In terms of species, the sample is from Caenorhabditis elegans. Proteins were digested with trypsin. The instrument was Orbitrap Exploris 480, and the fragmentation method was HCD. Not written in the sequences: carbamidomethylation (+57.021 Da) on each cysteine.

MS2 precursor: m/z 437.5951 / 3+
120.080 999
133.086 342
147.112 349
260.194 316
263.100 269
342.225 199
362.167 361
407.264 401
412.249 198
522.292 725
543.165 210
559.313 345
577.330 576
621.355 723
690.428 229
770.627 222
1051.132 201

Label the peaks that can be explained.
147.112 y1 +K, 260.194 y2 +L, 407.264 y3 +F, 522.292 y4 +D, 621.355 y5 +V, 577.330 b5, 690.428 b6 +L, 412.249 b4-H2O, 559.313 b5-H2O, 263.100 internal DF, 362.167 internal VDF, 120.080 F immonium

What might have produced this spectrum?
KLTSFLVDFLK
Estimated confidence: 0.99

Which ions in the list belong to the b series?
b5 and b6.

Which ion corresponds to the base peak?
The identity of the m/z 120.080 peak is F immonium: the immonium ion of phenylalanine.

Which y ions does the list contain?
y1, y2, y3, y4 and y5.